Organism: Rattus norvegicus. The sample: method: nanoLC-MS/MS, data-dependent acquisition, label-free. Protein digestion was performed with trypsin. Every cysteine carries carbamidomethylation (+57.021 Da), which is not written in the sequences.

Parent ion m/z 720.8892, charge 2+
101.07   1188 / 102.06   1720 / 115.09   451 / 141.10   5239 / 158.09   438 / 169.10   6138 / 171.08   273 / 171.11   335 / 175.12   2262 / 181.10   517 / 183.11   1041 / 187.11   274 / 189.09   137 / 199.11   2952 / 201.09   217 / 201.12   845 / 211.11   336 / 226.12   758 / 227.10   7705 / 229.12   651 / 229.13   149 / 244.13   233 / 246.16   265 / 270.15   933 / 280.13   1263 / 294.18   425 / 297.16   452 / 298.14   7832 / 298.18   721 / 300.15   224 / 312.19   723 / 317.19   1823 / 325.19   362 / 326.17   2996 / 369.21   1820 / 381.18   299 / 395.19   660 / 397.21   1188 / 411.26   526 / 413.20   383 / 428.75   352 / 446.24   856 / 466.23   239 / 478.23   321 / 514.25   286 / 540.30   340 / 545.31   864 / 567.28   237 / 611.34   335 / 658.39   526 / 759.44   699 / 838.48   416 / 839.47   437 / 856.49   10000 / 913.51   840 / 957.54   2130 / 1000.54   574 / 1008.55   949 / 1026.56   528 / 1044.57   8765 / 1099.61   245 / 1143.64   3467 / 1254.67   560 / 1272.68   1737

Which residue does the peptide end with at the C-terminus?
Residue: arginine (R).

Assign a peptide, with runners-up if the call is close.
{"APQ(deam)VSTPTLVEAAR": "99%"}

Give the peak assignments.
856.49 [y8], 1044.57 [y10], 298.14 [b3], 227.10 [int. PQ(deam)], 169.10 [b2], 141.10 [a2], 1143.64 [y11], 326.17 [int. PQ(deam)V], 199.11 [int. TP], 175.12 [y1], 957.54 [y9], 317.19 [y3], 369.21 [a4], 1272.68 [y12], 102.06 [Imm-E], 280.13 [b3-18], 397.21 [b4], 270.15 [a3], 545.31 [y5], 446.24 [y4], 201.12 [int. Q(deam)V-28], 312.19 [int. PTL], 759.44 [y7], 229.12 [int. Q(deam)V], 1254.67 [y12-18], 1026.56 [y10-18], 658.39 [y6], 411.26 [int. PTLV], 181.10 [int. TP-18], 158.09 [y1-17], 839.47 [y8-17], 294.18 [int. PTL-18], 838.48 [y8-18], 413.20 [int. PQ(deam)VS], 428.75 [y8^2], 540.30 [int. PTLVE], 171.11 [int. TP-28], 611.34 [int. PTLVEA], 514.25 [int. PQ(deam)VST], 187.11 [int. VS], 171.08 [int. ST-18], 246.16 [y2], 466.23 [b5-18], 567.28 [b6-18], 300.15 [int. TPT], 201.09 [int. EA], 229.13 [y2-17], 189.09 [int. ST]

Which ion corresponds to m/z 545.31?
m/z 545.31: y5, the last 5 residues (VEAAR), charge 1+.

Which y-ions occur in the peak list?
y1, y2, y3, y4, y5, y6, y7, y8, y9, y10, y11 and y12.

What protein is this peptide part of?
Albumin (Alb, P02770), residues 439 to 452.